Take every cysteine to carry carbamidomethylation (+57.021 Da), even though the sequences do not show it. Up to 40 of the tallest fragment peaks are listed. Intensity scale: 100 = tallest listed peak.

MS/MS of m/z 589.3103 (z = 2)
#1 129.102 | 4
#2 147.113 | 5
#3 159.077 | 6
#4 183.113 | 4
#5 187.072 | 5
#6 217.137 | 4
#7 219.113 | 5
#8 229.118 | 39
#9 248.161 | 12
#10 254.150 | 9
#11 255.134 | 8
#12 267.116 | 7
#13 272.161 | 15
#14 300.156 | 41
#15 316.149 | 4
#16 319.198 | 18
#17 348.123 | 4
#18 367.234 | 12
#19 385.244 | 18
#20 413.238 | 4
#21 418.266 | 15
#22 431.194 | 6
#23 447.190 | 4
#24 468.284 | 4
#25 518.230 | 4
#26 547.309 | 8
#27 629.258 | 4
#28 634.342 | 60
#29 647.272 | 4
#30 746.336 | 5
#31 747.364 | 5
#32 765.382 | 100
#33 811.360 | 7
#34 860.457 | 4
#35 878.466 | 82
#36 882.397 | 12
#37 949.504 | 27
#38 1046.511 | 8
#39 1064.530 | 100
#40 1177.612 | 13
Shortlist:
  LN(deam)ALMSEVATK	confident
Calculated mass: 1176.6060 Da | Share of listed intensity explained: 87% | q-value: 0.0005 | Protein: Saccharopine dehydrogenase-like oxidoreductase (LOC113496382, A0A7E5VSQ4) | Protein positions: 45-55 | Neutral mass: 1176.606 Da | Residues whose order the peaks leave open: none
Identified fragments:
#1 129.102 | 4 (y1-18)
#2 147.113 | 5 (y1)
#3 159.077 | 6 (N(deam)A-28 internal)
#4 183.113 | 4 (n/a)
#5 187.072 | 5 (N(deam)A internal)
#6 217.137 | 4 (n/a)
#7 219.113 | 5 (n/a)
#8 229.118 | 39 (b2)
#9 248.161 | 12 (y2)
#10 254.150 | 9 (n/a)
#11 255.134 | 8 (n/a)
#12 267.116 | 7 (n/a)
#13 272.161 | 15 (a3)
#14 300.156 | 41 (b3)
#15 316.149 | 4 (SEV internal)
#16 319.198 | 18 (y3)
#17 348.123 | 4 (MSE internal)
#18 367.234 | 12 (n/a)
#19 385.244 | 18 (a4)
#20 413.238 | 4 (b4)
#21 418.266 | 15 (y4)
#22 431.194 | 6 (N(deam)ALM internal)
#23 447.190 | 4 (MSEV internal)
#24 468.284 | 4 (n/a)
#25 518.230 | 4 (n/a)
#26 547.309 | 8 (y5)
#27 629.258 | 4 (n/a)
#28 634.342 | 60 (y6)
#29 647.272 | 4 (n/a)
#30 746.336 | 5 (n/a)
#31 747.364 | 5 (y7-18)
#32 765.382 | 100 (y7)
#33 811.360 | 7 (n/a)
#34 860.457 | 4 (y8-18)
#35 878.466 | 82 (y8)
#36 882.397 | 12 (n/a)
#37 949.504 | 27 (y9)
#38 1046.511 | 8 (y10-18)
#39 1064.530 | 100 (y10)
#40 1177.612 | 13 (precursor)

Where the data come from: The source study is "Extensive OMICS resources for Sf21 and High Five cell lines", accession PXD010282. The study covers Spodoptera frugiperda and Trichoplusia ni. Sample conditions: strain: High Five; material: cells; extract: tryptic peptides, high pH reversed-phase prefractionated; method: MaxQuant Andromeda peak list, HCD FTMS. Digestion: trypsin. The peak lists were processed by MaxQuant, which moves fragments of known charge to their 1+ m/z.